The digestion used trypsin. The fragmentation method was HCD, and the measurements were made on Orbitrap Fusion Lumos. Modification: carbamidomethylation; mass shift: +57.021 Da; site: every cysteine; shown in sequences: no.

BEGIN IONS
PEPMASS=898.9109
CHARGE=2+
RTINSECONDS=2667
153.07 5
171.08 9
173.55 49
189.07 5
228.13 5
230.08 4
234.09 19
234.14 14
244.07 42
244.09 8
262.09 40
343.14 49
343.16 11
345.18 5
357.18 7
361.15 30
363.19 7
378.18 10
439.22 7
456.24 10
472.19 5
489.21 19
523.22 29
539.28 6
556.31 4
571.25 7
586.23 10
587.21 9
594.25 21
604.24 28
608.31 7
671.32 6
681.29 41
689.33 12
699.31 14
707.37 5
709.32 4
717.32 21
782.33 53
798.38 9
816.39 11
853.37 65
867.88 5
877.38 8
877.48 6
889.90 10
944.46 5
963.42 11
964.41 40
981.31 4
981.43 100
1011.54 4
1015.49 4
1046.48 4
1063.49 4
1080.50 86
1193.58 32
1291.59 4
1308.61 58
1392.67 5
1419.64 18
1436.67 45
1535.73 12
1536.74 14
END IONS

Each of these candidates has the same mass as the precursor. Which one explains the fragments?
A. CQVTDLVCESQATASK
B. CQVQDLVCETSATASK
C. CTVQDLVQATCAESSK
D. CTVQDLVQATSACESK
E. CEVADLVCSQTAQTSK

CTVQDLVQATSACESK, labeled D.

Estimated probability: 99%
Ions assigned: 234.14 -> y_2, 363.19 -> y_3, 523.22 -> y_4, 594.25 -> y_5, 681.29 -> y_6, 782.33 -> y_7, 853.37 -> y_8, 981.43 -> y_9, 1080.50 -> y_10, 1193.58 -> y_11, 1308.61 -> y_12, 1436.67 -> y_13, 1535.73 -> y_14, 262.09 -> b_2, 361.15 -> b_3, 489.21 -> b_4, 604.24 -> b_5, 717.32 -> b_6, 816.39 -> b_7, 944.46 -> b_8, 1015.49 -> b_9, 345.18 -> y_3-H2O, 963.42 -> y_9-H2O, 964.41 -> y_9-NH3, 1291.59 -> y_12-NH3, 1419.64 -> y_13-NH3, 244.07 -> b_2-H2O, 343.14 -> b_3-H2O, 472.19 -> b_4-NH3, 586.23 -> b_5-H2O, 587.21 -> b_5-NH3, 699.31 -> b_6-H2O, 798.38 -> b_7-H2O, 234.09 -> a_2, 689.33 -> a_6, 889.90 -> precursor-H2O++, 228.13 -> internal-VQ, 244.09 -> internal-QD, 343.16 -> internal-VQD, 357.18 -> internal-QDL, 456.24 -> internal-VQDL, 1536.74 -> y_14 iso1